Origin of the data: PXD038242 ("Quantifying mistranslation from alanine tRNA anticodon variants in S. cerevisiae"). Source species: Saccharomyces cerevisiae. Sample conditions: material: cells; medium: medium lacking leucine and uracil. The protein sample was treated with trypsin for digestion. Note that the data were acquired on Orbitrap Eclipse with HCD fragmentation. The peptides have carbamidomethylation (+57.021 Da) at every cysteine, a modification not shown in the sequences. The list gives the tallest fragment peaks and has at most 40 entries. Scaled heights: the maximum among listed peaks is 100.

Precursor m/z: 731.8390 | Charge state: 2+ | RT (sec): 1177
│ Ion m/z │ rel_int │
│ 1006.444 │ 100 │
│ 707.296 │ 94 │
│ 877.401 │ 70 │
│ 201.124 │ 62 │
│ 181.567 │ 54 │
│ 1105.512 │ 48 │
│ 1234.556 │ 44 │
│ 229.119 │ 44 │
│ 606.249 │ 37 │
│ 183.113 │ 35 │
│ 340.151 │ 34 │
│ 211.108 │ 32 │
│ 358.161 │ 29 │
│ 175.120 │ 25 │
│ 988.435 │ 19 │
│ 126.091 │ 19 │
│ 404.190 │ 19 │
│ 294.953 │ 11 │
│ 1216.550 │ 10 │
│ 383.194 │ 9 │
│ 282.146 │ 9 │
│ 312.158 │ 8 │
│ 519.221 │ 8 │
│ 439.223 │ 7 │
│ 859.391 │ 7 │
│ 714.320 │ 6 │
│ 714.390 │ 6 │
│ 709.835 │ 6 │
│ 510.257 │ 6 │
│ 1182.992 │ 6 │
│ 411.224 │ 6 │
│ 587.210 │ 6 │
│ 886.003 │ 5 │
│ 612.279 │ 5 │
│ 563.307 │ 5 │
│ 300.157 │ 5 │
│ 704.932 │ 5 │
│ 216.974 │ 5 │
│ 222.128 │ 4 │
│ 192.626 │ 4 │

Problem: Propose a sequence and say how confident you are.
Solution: EVEVEK[Acetyl]TSDNDR (99%)

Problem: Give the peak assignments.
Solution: {"y1+": 175.12, "y3+": 404.19, "y4+": 519.22, "y5+": 606.25, "y6+": 707.30, "y7+": 877.40, "y8+": 1006.44, "y9+": 1105.51, "y10+": 1234.56, "b2+": 229.12, "b3+": 358.16, "y7-H2O+": 859.39, "y8-H2O+": 988.44, "y10-H2O+": 1216.55, "b2-H2O+": 211.11, "b3-H2O+": 340.15, "b4-H2O+": 439.22, "a2+": 201.12, "int. EK[Acetyl]-H2O": 282.15, "int. EK[Acetyl]": 300.16, "Imm-K(ac)-NH3": 126.09}

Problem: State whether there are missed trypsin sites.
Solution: No site was missed.

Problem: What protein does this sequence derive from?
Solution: tRNA endonuclease VMS1 (VMS1, Q04311), residues 42 to 53.

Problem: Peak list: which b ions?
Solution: b2 and b3.

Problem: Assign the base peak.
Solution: The signal at m/z 1006.444 corresponds to y8+, namely the last 8 residues (EKTSDNDR), charge 1+.